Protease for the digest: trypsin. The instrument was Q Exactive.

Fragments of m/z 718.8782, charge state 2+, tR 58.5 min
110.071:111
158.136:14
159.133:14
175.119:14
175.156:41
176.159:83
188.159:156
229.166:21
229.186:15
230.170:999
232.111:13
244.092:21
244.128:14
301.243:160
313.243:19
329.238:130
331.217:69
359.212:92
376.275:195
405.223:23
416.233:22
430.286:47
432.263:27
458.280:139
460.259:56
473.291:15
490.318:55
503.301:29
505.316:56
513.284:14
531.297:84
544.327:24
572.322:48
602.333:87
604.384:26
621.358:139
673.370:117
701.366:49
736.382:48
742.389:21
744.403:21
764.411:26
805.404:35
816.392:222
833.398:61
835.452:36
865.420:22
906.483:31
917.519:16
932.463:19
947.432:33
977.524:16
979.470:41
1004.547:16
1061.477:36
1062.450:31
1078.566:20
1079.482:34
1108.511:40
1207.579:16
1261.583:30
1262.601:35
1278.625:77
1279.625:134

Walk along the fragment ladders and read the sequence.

Since the precursor at m/z 718.8782 has charge 2+, its neutral mass is 1435.742 Da.

Start at 19.018 (water plus a proton) and follow the y series from the C-terminus:
y1 376.275: +357.257 = K(+229.16)
y2 490.318: +114.043 = N
y3 621.358: +131.040 = M
y4 736.382: +115.024 = D
y5 865.420: +129.038 = E
y6 979.470: +114.050 = N
y7 1108.511: +129.041 = E
Step from the final y ion to the whole peptide (MH+): 328.24 = V with the terminal +229.16

b-ion ladder, read starting at the N-terminus, from a single proton (1.007):
b1 329.238: +328.231 = V with the terminal +229.16
b2 458.280: +129.042 = E
b3 572.322: +114.042 = N
b4 701.366: +129.044 = E
b5 816.392: +115.026 = D
b6 947.432: +131.040 = M
b7 1061.477: +114.045 = N
From: last b ion; to: whole peptide (MH+ - H2O); difference: 357.26 = K(+229.16)

So the match is (+229.16)-VENEDMNK(+229.16), and its mass works out to 1435.738 Da.

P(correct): 0.99
Ions assigned:
m/z 230.17: cleaved tag
m/z 816.39: b5
m/z 376.28: y1
m/z 301.24: a1
m/z 458.28: b2
m/z 621.36: y3
m/z 329.24: b1
m/z 673.37: a4
m/z 490.32: y2
m/z 701.37: b4
m/z 572.32: b3
m/z 736.38: y4
m/z 430.29: a2
m/z 979.47: y6
m/z 1108.51: y7
m/z 1061.48: b7
m/z 947.43: b6
m/z 544.33: a3
m/z 865.42: y5
m/z 473.29: y2-NH3